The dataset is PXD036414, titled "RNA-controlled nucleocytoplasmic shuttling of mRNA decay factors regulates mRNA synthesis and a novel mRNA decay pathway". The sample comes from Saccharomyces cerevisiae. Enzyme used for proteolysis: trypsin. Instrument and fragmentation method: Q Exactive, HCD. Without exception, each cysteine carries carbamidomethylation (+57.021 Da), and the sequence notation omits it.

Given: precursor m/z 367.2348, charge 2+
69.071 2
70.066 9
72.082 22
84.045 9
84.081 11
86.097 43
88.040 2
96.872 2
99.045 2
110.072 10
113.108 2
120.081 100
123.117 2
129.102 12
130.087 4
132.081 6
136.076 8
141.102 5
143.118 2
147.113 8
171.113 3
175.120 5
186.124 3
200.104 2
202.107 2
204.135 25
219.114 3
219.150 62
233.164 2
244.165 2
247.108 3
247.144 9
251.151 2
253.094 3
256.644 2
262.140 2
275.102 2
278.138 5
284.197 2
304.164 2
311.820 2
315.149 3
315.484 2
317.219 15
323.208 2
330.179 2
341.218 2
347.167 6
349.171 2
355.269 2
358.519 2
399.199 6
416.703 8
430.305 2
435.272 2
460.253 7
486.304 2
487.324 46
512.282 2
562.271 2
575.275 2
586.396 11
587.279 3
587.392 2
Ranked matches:
  FVGLIGK (99%)
Chemical formula: C36H60N8O8
Backbone bonds with an ion: 6 of 6
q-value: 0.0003
Organism: Saccharomyces cerevisiae
Residues the ladder does not order: none
Ion assignments: y1 at 147.113; y2 at 204.135; y3 at 317.219; y4 at 430.305; y5 at 487.324; y5++ at 244.165; y6 at 586.396; b2 at 247.144; b3 at 304.164; y1-H2O at 129.102; y1-NH3 at 130.087; y2-H2O at 186.124; a2 at 219.150; int(GL-CO) at 143.118; int(GL) at 171.113; int(GLI) at 284.197; int(GLIG) at 341.218; Imm-V at 72.082; Imm-K-NH3 at 84.081; Imm-L/I at 86.097; Imm-F at 120.081